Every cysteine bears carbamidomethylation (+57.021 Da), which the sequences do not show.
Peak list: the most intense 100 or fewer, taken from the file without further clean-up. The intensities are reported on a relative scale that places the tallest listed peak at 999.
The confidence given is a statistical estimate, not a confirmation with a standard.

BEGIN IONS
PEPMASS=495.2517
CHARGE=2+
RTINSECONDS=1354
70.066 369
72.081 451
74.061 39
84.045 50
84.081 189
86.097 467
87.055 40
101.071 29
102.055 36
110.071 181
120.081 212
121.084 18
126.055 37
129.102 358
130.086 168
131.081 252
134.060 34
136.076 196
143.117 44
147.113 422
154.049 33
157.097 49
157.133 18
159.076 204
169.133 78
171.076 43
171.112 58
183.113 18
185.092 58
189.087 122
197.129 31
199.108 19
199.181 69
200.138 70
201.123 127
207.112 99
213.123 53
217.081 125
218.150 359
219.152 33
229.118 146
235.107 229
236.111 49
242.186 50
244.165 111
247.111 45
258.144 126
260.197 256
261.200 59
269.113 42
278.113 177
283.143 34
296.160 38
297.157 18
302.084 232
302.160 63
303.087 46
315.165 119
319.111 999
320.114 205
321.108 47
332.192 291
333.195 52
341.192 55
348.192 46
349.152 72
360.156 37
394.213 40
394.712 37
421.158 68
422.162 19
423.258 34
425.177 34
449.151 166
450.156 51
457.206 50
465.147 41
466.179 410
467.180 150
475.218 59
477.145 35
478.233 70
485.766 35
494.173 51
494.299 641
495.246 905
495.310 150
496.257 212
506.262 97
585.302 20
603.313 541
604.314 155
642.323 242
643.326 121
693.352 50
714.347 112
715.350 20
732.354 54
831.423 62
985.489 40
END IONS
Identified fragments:
mz,ion
147.113,y(1)
506.262,y(4)
603.313,y(5)
302.160,y(5)^2
732.354,y(6)
831.423,y(7)
159.076,b(2)
258.144,b(3)
129.102,y(1)-H2O
130.086,y(1)-NH3
585.302,y(5)-H2O
714.347,y(6)-H2O
131.081,a(2)
495.246,precursor^2
360.156,internal PFD
457.206,internal PPFD
70.066,imm P
72.081,imm V
84.045,imm E-H2O
84.081,imm K-NH3
102.055,imm E
120.081,imm F
121.084,imm F isotope
604.314,y(5) isotope
715.350,y(6)-H2O isotope
Hits:
1. SAVEPPFDK: near certain
Mods: none
Formula: C45H68N10O15
Calculated mass: 988.4866 Da
Matched intensity: 36%
Bond coverage: 5 of 8
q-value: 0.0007
Order taken from the database: S1-A2, P6-D8

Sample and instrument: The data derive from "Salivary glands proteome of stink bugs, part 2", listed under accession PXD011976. The specimen is from Nezara viridula. Conditions of this sample: material: salivary glands; sex and stage: mature female; extract: soluble protein extract, trypsin digest. The proteins underwent trypsin digestion. Mass spectrometer: Q Exactive Plus.